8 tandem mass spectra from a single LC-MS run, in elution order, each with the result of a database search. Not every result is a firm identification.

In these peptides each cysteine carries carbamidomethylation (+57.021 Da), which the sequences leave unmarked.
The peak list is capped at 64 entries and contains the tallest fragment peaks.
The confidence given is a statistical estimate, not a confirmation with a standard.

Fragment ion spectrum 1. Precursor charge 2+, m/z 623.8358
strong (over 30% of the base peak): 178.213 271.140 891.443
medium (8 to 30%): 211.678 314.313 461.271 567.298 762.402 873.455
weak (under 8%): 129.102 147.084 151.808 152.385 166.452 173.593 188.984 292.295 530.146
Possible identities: {"LK[GG]ETAENSLK": "90%"}
Modified residues: a diglycine remnant of ubiquitin on K2 | Formula: C52H91N15O20 | Theoretical neutral mass: 1245.6565 Da | Bond coverage: 4 of 9 | Measured neutral mass: 1245.657 Da
Marked peaks: 461.27 (y4); 762.40 (y7 +TAE); 891.44 (y8 +E); 567.30 (y9^2 +K[GG]); 129.10 (y1-18)

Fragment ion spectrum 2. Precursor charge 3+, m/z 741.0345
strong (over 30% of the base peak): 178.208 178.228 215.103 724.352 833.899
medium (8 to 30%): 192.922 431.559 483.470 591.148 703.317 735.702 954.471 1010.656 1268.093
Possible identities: {"DVVK[GG]QQGLRQDHPGQMDR": "60%"}
Measured neutral mass: 2220.082 Da
Marked peaks: 703.32 (y6); 954.47 (y15^2); 215.10 (b2 +DV)

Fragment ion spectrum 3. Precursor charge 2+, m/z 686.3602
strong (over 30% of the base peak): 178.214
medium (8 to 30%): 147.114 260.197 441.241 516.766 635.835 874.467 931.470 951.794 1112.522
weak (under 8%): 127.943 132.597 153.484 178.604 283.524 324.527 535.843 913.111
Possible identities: {"TPK[GG]GPSSVEDIK": "90%"}
Modified residues: a diglycine remnant of ubiquitin on K3 | Formula: C58H98N16O22 | Theoretical neutral mass: 1370.7042 Da | Bond coverage: 5 of 11 | Measured neutral mass: 1370.706 Da
Marked peaks: 147.11 (y1 +K); 260.20 (y2 +I); 874.47 (y8); 931.47 (y9 +G); 635.84 (y11^2 +PK[GG]); 441.24 (b3 +TPK[GG]); 1112.52 (b10)

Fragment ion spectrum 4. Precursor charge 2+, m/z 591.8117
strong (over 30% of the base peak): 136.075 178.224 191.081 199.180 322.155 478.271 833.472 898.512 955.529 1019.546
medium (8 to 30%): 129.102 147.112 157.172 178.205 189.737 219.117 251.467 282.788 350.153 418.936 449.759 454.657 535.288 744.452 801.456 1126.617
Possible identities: {"YWTK[GG]TIEK": "90%"}
Modified residues: a diglycine remnant of ubiquitin on K4 | Formula: C55H83N13O16 | Theoretical neutral mass: 1181.6081 Da | Bond coverage: 3 of 7 | Measured neutral mass: 1181.609 Da
Marked peaks: 147.11 (y1 +K); 833.47 (y6); 1019.55 (y7 +W); 350.15 (b2 +YW); 129.10 (y1-18); 322.16 (a2); 136.08 (immonium Y)

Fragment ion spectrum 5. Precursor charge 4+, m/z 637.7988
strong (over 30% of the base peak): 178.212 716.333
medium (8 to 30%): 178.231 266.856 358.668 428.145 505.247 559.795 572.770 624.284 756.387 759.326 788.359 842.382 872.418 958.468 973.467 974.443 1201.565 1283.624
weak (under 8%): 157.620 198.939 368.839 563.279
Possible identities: {"ICANHYITPMM[Oxidation]ELK[GG]PNAGSDR": "50%", "ICANHYITPM[Oxidation]MELK[GG]PNAGSDR": "40%"}
Measured neutral mass: 2547.166 Da
Marked peaks (best match): 716.33 (y7); 358.67 (y7^2); 958.47 (y8 +K[GG]); 788.36 (y13^2); 759.33 (b6); 872.42 (b7 +I); 973.47 (b8 +T); 1201.57 (b10 +PM)

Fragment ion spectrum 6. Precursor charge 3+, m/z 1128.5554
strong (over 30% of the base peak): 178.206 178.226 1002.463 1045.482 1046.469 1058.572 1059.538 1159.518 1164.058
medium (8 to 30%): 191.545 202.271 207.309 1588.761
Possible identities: {"AHPPVTSAPLSPPQPNDLYK[GG]NPTSSSEFYK": "60%"}
Measured neutral mass: 3382.644 Da
Marked peaks: 1045.48 (y9); 1159.52 (y10 +N); 1002.46 (y16^2); 1058.57 (b11)

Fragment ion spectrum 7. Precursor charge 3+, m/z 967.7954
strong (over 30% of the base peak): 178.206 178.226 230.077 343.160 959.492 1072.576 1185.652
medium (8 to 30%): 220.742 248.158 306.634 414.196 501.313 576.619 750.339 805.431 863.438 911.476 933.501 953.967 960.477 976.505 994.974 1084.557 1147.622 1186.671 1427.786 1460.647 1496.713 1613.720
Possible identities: {"DNLAQQSFNMEQANYTIQSLK[GG]DTK": "85%"}
Modified residues: a diglycine remnant of ubiquitin on K21 | Formula: C122H193N35O45S | Theoretical neutral mass: 2900.3610 Da | Bond coverage: 7 of 23 | Measured neutral mass: 2900.364 Da
Marked peaks: 248.16 (y2 +TK); 805.43 (y6); 933.50 (y7 +Q); 1147.62 (y9 +TI); 230.08 (b2 +DN); 343.16 (b3 +L); 414.20 (b4 +A)

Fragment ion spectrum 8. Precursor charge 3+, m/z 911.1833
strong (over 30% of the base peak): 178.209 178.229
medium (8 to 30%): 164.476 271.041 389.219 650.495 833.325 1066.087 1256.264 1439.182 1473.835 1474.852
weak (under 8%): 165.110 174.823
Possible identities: {"QLFLVPTATTWPGVAHVLLIWSPGK": "60%"}
Measured neutral mass: 2730.528 Da
Marked peaks: 1473.84 (y14); 1066.09 (y20^2); 389.22 (b3 +QLF)

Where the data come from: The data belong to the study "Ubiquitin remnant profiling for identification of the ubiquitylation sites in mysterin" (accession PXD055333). The analysed material came from Homo sapiens. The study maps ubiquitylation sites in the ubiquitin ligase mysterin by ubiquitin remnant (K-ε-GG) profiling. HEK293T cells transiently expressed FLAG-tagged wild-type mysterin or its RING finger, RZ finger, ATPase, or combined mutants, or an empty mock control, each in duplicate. Cleavage enzyme: trypsin. Spectra were recorded on Orbitrap Fusion Lumos using HCD fragmentation.